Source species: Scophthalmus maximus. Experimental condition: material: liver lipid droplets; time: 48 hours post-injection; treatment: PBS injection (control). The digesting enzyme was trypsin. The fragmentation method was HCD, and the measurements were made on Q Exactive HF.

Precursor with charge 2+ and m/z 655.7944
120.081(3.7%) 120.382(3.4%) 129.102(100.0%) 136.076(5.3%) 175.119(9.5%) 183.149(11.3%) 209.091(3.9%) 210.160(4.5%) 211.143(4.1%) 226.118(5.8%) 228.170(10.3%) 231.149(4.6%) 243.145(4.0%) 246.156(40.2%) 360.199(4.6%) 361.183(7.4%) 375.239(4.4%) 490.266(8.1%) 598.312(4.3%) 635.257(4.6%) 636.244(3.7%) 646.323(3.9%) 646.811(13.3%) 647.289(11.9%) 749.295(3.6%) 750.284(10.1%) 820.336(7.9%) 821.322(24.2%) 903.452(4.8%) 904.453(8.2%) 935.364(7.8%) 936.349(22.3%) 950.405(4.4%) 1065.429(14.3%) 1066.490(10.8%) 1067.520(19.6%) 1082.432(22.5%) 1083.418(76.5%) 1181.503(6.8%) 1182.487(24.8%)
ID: KVFDANC(cam)DN(deam)AR
Match probability: 99%
Mods: carbamidomethylation on C7 and deamidation on N9 | Calculated monoisotopic mass: 1309.5721 Da | Precursor mass error: +1.6 ppm | Cleavages seen: 9 of 10 | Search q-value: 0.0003 | Observed mass: 1309.574 Da | Residues whose order the peaks leave open: C7-D8
Interpreted peaks: immonium F = 120.08, y1 = 175.12, b2-H2O = 210.16, b2-NH3 = 211.14, b2 = 228.17, y2 = 246.16, y3 = 361.18, b3 = 375.24, b4 = 490.27, y5 = 636.24, y6 = 750.28, y7 = 821.32, y8 = 936.35, b8 = 950.41, b9 = 1065.43, y9 = 1083.42, y10 = 1182.49